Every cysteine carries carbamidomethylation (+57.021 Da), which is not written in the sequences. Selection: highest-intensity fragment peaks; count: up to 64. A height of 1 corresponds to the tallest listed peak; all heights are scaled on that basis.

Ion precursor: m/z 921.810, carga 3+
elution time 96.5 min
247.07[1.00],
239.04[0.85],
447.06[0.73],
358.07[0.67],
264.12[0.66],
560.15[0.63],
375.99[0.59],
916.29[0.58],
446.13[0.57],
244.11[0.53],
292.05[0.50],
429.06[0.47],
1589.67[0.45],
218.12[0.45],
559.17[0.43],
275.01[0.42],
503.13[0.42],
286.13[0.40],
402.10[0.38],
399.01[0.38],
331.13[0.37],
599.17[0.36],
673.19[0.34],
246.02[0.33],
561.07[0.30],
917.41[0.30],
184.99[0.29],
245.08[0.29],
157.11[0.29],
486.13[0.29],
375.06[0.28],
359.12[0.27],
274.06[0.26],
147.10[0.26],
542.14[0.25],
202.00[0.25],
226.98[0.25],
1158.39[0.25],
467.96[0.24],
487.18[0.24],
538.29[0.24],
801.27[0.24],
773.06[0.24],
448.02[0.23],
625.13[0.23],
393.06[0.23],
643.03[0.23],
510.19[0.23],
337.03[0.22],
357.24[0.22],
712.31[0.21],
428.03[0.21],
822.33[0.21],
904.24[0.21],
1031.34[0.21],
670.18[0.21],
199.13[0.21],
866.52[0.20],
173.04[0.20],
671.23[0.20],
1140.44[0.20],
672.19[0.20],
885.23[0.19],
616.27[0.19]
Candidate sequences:
1. QYTALLEDKILAEDEDGNEITALAK - 90%
Modifications: none; Explained intensity: 46%; Bonds covered: 10 of 24; Precursor neutral mass: 2762.408 Da; Peptide ends: one end was not made by the enzyme; Residues the ladder does not order: Q1-Y2, A4-E15, G17-E19
Fragment matches: 447.06 [b4-17] | 264.12 [a2] | 560.15 [b5-17] | 375.99 [b3-17] | 916.29 [y9] | 446.13 [b4-18] | 292.05 [b2] | 218.12 [y2] | 559.17 [b5-18] | 275.01 [b2-17] | 503.13 [y5] | 402.10 [y4] | 331.13 [y3] | 673.19 [b6-17] | 561.07 [b5-17 iso1] | 917.41 [y9 iso1] | 486.13 [y5-17] | 375.06 [b3-18] | 274.06 [b2-18] | 147.10 [y1] | 1158.39 [b10-17] | 801.27 [b7-18] | 448.02 [b4-17 iso1] | 393.06 [b3] | 1031.34 [y10] | 616.27 [y6]

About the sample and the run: The study's record names Vibrio cholerae O1 biovar El Tor str. N16961 and Vibrio phage ICP1_2006_E. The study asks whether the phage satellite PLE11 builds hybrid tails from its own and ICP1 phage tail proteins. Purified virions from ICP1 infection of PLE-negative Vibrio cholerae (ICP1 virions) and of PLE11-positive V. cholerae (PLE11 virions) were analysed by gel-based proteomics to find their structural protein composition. Sample conditions: strain: ICP1_2006_Dha_E deltaCRISPR deltacas2-3; material: purified ICP1 virions; genotype: PLE-negative host; treatment: infection with ICP1_2006_Dha_E deltaCRISPR deltacas2-3 at MOI 2.5. Digestion enzyme: trypsin. MS2 spectra: HCD, acquired on Orbitrap Fusion Lumos. Low-resolution MS/MS; allow 0.5 m/z on fragment masses.